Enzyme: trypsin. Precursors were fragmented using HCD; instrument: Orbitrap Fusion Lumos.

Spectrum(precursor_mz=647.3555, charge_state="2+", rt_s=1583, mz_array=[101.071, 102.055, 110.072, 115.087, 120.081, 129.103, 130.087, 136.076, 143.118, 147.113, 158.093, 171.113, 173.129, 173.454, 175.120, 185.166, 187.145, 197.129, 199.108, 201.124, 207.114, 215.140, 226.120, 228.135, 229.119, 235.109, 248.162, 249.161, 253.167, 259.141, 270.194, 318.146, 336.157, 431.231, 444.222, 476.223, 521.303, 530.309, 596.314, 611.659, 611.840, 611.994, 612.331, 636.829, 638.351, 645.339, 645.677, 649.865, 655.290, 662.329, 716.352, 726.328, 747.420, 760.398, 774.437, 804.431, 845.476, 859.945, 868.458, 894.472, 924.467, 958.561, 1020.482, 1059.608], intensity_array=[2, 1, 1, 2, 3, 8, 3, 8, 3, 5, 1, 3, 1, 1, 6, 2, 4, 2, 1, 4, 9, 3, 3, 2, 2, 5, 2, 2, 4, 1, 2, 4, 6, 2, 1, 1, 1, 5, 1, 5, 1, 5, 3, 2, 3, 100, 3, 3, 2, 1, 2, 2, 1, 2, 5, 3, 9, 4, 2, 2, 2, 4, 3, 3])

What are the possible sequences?
AYTLAEAAEKVK
Confidence: 99%

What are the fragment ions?
imm E at 102.06 | y1-H2O at 129.10 | y1-NH3 at 130.09 | imm Y at 136.08 | y1 at 147.11 | a2 at 207.11 | b2 at 235.11 | b3-H2O at 318.15 | b3 at 336.16 | b4-H2O at 431.23 | y10-H2O(2+) at 521.30 | y10(2+) at 530.31 | y11(2+) at 611.84 | p-H2O(2+) at 638.35 | y7 at 774.44 | y8 at 845.48 | y9 at 958.56 | y10 at 1059.61

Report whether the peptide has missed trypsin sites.
1, after K10.

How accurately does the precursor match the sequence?
Computed m/z 647.3561, giving -0.9 ppm error.

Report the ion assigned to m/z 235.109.
Identity of m/z 235.109: b2 - the first 2 residues (AY), charge 1+.